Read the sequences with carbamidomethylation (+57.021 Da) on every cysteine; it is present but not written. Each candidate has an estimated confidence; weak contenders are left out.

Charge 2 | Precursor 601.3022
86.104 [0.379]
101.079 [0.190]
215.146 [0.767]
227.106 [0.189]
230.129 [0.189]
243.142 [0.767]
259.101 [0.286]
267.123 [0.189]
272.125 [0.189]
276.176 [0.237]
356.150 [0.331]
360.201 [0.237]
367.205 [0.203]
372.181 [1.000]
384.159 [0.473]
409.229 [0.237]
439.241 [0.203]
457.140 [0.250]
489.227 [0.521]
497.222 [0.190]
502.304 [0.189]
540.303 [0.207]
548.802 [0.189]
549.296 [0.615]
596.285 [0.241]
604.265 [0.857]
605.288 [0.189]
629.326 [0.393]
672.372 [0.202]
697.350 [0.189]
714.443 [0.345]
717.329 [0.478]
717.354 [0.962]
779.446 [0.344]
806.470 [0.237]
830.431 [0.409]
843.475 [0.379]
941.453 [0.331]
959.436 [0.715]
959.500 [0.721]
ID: LEEILDEANR, 90%
Mods: none | Elemental formula: C50H84N14O20 | Theoretical neutral mass: 1200.5986 Da | Cleavages seen: 4 of 9 | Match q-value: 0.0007 | Taxon: Homo sapiens | Observed mass: 1200.590 Da
Peaks accounted for: y3 360.20 | b3 372.18 | y5 604.27 | y6 717.35 | y7 830.43 | y8-H2O 941.45

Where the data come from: Source organism: Homo sapiens. Experimental condition: strain: induced pluripotent stem cell line 606A1, passage 46; material: cell lysate. Proteins were subjected to digestion with trypsin. These spectra were measured on TripleTOF 5600.